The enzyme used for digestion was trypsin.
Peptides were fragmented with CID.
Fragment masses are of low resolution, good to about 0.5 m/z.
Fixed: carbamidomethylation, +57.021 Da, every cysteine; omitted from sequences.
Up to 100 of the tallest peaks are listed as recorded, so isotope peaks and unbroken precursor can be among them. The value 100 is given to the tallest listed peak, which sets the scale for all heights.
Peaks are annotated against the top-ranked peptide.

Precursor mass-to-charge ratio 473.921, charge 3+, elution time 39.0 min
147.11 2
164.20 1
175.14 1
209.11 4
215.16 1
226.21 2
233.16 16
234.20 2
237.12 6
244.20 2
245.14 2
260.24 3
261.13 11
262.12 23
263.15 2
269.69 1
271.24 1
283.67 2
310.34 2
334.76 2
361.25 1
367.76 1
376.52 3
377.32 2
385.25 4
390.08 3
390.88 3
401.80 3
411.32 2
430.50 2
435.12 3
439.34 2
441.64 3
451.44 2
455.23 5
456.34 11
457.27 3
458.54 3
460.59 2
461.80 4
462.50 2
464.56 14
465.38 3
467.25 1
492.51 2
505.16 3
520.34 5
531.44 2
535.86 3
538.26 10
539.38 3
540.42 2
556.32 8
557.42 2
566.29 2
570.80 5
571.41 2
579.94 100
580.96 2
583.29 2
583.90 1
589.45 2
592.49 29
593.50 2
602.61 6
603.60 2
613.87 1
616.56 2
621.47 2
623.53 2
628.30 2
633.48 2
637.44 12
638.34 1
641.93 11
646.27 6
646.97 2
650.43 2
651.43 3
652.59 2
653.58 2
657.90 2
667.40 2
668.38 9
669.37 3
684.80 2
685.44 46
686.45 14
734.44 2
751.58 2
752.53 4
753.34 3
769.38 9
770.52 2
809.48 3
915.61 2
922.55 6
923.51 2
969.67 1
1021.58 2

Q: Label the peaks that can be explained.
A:
579.94: b10 2+
592.49: y10 2+
262.12: y2
637.44: b11 2+
641.93: y11 2+
538.26: b5
668.38: y5
769.38: y6
237.12: b2
209.11: a2
385.25: y6 2+
505.16: y4
669.37: y5 M+1
539.38: b5 M+1
651.43: b6
535.86: y9 2+
147.11: y1
245.14: y2-NH3
734.44: b7-H2O
770.52: y6 M+1

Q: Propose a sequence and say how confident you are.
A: HVLTSITYKDDK
Est. probability: 99%
Other possibilities: nothing close

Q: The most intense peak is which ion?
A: m/z 579.94 is labelled b10 2+, which refers to the first 10 residues (HVLTSITYKD), charge 2+.

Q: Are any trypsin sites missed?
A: Cleavage did not occur after K9; the total is 1.

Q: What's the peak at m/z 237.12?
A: That peak, m/z 237.12, is b2: the first 2 residues (HV), charge 1+.

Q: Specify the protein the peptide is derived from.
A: Uncharacterized protein (NWMN_2356, A0A0H3KIQ0), residues 37 to 48.